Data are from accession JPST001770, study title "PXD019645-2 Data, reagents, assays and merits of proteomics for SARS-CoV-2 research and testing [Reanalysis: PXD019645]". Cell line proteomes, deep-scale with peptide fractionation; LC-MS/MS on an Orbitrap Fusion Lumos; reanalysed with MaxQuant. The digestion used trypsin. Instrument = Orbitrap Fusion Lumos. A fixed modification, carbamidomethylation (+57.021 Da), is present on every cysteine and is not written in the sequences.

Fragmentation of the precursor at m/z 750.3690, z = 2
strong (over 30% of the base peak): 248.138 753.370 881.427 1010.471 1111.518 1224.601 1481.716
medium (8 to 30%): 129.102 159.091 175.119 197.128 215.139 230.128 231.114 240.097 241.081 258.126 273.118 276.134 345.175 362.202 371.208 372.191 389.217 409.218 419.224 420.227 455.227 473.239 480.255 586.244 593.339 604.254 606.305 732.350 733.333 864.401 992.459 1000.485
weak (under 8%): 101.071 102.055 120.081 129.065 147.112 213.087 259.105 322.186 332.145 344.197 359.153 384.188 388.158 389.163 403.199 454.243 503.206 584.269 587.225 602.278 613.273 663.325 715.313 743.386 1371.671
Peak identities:
y1	175.119
y2	322.186
y3	409.218
y4	480.255
y5	593.339
y6	753.370
y7	881.427
y8	1010.471
y9	1111.518
y10	1224.601
y11	1371.671
b2	276.134
b3	389.217
y7-NH3	864.401
y8-H2O	992.459
b2-H2O	258.126
b2-NH3	259.105
b3-H2O	371.208
b3-NH3	372.191
b4-NH3	473.239
b5-NH3	602.278
a1	101.071
a2	248.138
internal-LT-H2O	197.128
internal-LT	215.139
internal-TEQ	359.153
imm(E)	102.055
imm(F)	120.081
Top candidate: QFLTEQCIASFR - 0.99
Mods: only the fixed ones | Elemental formula: C66H102N18O20S | Calculated mass: 1498.7238 Da | Error: -0.3 ppm | Intensity explained: 58% | Backbone bonds with an ion: 11 of 11